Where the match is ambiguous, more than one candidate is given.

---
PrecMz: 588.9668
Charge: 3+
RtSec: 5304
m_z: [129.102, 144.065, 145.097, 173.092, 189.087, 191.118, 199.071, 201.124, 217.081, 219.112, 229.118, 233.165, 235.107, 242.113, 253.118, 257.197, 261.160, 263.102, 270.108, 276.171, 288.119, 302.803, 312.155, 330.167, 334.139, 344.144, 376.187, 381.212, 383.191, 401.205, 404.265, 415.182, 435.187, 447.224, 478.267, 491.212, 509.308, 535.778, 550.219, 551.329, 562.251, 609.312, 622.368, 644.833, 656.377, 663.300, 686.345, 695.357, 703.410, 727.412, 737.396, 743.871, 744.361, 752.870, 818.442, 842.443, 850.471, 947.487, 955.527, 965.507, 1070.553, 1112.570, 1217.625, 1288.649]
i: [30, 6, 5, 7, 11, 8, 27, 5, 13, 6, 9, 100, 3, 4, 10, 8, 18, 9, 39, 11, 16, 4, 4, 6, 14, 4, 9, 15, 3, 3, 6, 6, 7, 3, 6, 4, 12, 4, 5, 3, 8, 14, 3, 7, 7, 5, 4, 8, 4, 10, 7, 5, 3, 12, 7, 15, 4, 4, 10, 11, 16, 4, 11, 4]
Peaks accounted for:
- 253.118: y_2 +FS
- 381.212: y_3 +K
- 509.308: y_4 +K
- 656.377: y_5 +F
- 727.412: y_6 +A
- 842.443: y_7 +D
- 955.527: y_8 +L
- 478.267: y_8^2
- 1070.553: y_9 +D
- 535.778: y_9^2
- 1217.625: y_10 +F
- 609.312: y_10^2
- 1288.649: y_11 +A
- 644.833: y_11^2
- 695.357: y_12^2 +T
- 752.870: y_13^2 +D
- 261.160: b_2 +FL
- 376.187: b_3 +D
- 235.107: y_2-18
- 686.345: y_12-18^2
- 743.871: y_13-18^2
- 744.361: y_13-17^2
- 233.165: a_2
- 145.097: int(TA-28)
- 173.092: int(TA)
- 189.087: int(DT-28)
- 191.118: int(AF-28)
- 199.071: int(DT-18)
- 201.124: int(LD-28)
- 217.081: int(DT)
- 219.112: int(AF)
- 229.118: int(LD)
- 257.197: int(KK)
- 263.102: int(FD)
- 270.108: int(DTA-18)
- 276.171: int(FK)
- 288.119: int(DTA)
- 312.155: int(LDT-18)
- 330.167: int(LDT)
- 334.139: int(AFD)
- 344.144: int(DLD)
- 401.205: int(LDTA)
- 404.265: int(FKK)
- 415.182: int(DLDA)
- 435.187: int(DTAF)
- 447.224: int(AFDL)
- 491.212: int(FDLD)
Rank 1: FLDTAFDLDAFKKFS
Assignment confidence: near certain, 99%
Chemical formula: C85H121N17O24
Theoretical neutral mass: 1763.8770 Da
Precursor mass error: +0.9 ppm
Intensity explained: 83%
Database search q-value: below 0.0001
From protein: 2-oxoglutarate dehydrogenase complex component E1 (Ogdh, Q60597)
Position in protein: 1009-1023
Organism: Mus musculus
Observed mass: 1763.879 Da

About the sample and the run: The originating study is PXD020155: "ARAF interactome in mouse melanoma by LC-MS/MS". Organism(s): Mus musculus. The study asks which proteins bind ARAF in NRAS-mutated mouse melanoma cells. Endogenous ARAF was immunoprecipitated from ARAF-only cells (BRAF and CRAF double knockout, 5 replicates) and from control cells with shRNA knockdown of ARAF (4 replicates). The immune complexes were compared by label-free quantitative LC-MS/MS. Sample details: strain: NRAS-mutated mouse melanoma cells; material: cultured melanoma cells; medium: HAM F-12 with 10% fetal bovine serum; extract: anti-ARAF immunoprecipitation, on-bead tryptic digest. Enzyme used for proteolysis: trypsin. MS2 spectra: HCD, acquired on Q Exactive HF-X.